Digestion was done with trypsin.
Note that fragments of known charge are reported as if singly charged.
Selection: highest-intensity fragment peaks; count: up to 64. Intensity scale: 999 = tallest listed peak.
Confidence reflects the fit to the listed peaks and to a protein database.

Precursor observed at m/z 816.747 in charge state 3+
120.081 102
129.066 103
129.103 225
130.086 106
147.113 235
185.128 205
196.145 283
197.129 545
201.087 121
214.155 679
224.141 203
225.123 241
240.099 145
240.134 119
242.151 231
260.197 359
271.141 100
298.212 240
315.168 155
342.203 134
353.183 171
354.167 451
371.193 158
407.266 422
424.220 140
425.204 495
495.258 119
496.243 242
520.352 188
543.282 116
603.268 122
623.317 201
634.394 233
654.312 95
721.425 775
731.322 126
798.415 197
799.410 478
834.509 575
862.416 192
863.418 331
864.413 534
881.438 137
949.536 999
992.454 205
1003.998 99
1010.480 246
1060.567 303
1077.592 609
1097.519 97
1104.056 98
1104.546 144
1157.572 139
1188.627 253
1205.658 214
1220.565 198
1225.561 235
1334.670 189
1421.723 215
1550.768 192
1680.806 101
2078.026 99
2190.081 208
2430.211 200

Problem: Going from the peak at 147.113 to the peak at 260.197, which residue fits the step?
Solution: Spacing 113.084 -> leucine or isoleucine (L/I), residue mass 113.084.

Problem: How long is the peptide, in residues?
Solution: The peptide is 21 residues long.

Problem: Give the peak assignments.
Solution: {"147.113": "y1", "260.197": "y2", "407.266": "y3", "520.352": "y4", "634.394": "y5", "721.425": "y6", "834.509": "y7", "949.536": "y8", "1077.592": "y9", "1205.658": "y10", "1421.723": "y12", "1550.768": "y13", "1003.998": "y17(2+)", "2078.026": "y18", "1104.056": "y19(2+)", "242.151": "b2", "371.193": "b3", "864.413": "b15(2+)", "129.103": "y1-H2O", "130.086": "y1-NH3", "1060.567": "y9-NH3", "1188.627": "y10-NH3", "2190.081": "y19-NH3", "224.141": "b2-H2O", "225.123": "b2-NH3", "353.183": "b3-H2O", "354.167": "b3-NH3", "424.220": "b4-H2O", "425.204": "b4-NH3", "495.258": "b5-H2O", "496.243": "b5-NH3", "623.317": "b6-H2O", "881.438": "b8-NH3", "1010.480": "b9-NH3", "1097.519": "b10-NH3", "1225.561": "b11-H2O", "214.155": "a2", "201.087": "int EA", "271.141": "int AAQ", "315.168": "int LSN", "120.081": "F immonium"}

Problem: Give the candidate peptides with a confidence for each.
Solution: QLEAAQKEESEQQDLSNLFLK
Chance of being right: 99%

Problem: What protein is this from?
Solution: Uncharacterized protein LOC113498982 isoform X1 (LOC113498982, A0A7E5W497, Trichoplusia ni), residues 752 to 772.

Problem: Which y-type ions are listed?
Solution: y1, y2, y3, y4, y5, y6, y7, y8, y9, y10, y12, y13, y17, y18 and y19.

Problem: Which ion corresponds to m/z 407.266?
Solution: The ion y3 accounts for m/z 407.266: the last 3 residues (FLK), charge 1+.